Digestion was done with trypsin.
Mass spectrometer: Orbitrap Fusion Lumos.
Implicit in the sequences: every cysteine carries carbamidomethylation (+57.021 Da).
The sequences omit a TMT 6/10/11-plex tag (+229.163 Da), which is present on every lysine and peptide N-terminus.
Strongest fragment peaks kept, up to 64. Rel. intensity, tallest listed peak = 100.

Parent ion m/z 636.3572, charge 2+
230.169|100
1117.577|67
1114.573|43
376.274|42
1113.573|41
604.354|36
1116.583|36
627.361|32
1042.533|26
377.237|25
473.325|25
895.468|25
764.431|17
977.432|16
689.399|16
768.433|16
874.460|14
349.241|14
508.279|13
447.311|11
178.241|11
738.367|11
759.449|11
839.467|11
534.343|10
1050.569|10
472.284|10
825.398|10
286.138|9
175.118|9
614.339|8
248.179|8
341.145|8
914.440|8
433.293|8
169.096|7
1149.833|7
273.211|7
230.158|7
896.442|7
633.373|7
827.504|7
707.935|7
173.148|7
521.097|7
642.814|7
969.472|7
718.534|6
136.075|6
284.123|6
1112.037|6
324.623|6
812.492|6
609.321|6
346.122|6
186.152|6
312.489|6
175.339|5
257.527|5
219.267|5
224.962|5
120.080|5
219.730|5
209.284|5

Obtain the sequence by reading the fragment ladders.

The uncharged mass of the precursor at m/z 636.3572 (2+) is 1270.700 Da.

Beginning at water plus a proton (19.018), read the y ions from the C-terminus:
y1 376.274: +357.256 = K(+229.16)
y2 447.311: +71.037 = A
y3 534.343: +87.032 = S
y5 764.431: +230.088 = a gap that fits E + T (order open)
y6 895.468: +131.037 = M
MH+ exceeds the last y ion by 376.24, corresponding to F with the terminal +229.16

b ladder as read from the N-terminus, with a proton (1.007) as the base:
b1 377.237: +376.230 = F with the terminal +229.16
b2 508.279: +131.042 = M
b4 738.367: +230.088 = a gap that fits E + T (order open)
b5 825.398: +87.031 = S
b6 896.442: +71.044 = A
The last b ion falls 357.25 short of MH+ minus water, which corresponds to K(+229.16)

So far the sequence reads FM<gap 230.088>SAK, with masses in place of the unread parts.

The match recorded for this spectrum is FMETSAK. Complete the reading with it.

ET accounts for the 230.088 gap (calc. 230.090).
The whole peptide comes to 1270.700 Da, against 1270.700 measured.

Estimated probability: 95%
Assignments: 120.080 is F immonium, 230.169 is cleaved tag, 349.241 is a1, 376.274 is y1, 377.237 is b1, 447.311 is y2, 508.279 is b2, 534.343 is y3, 609.321 is a3, 738.367 is b4, 764.431 is y5, 825.398 is b5, 895.468 is y6, 896.442 is b6